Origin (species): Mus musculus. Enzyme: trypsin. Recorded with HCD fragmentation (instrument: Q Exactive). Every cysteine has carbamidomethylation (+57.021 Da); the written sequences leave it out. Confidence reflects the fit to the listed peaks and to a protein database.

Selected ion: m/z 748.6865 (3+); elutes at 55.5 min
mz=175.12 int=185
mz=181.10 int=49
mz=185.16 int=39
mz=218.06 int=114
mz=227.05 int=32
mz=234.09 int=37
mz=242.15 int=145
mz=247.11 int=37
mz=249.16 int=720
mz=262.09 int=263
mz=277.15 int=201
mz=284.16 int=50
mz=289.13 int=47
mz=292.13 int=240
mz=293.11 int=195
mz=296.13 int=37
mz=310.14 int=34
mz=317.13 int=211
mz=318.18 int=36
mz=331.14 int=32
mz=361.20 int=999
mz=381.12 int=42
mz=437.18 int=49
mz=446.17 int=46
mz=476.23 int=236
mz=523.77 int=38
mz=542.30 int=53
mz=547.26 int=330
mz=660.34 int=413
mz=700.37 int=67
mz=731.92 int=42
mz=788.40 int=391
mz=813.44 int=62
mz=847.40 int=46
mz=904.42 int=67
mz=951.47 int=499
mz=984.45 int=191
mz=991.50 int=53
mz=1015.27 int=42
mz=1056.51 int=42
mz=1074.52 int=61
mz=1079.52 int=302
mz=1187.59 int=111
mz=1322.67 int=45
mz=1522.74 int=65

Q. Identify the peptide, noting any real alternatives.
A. LYCGVESNK(gg)QYQLADWR
How sure: 99%
Next best: none in contention

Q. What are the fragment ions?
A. 175.12 = y1; 218.06 = internal-CG; 242.15 = internal-QL; 249.16 = a2; 277.15 = b2; 292.13 = internal-QY; 317.13 = internal-CGV; 361.20 = y2; 381.12 = internal-YCG; 437.18 = b3; 446.17 = internal-CGVE; 476.23 = y3; 547.26 = y4; 660.34 = y5; 788.40 = y6; 904.42 = y14 2+; 951.47 = y7; 984.45 = y15 2+; 1079.52 = y8; 1522.74 = y11

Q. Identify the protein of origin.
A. Exosome complex component 10 (Exosc10, P56960), residues 409 to 425.

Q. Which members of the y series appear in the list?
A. y1, y2, y3, y4, y5, y6, y7, y8, y11, y14 and y15.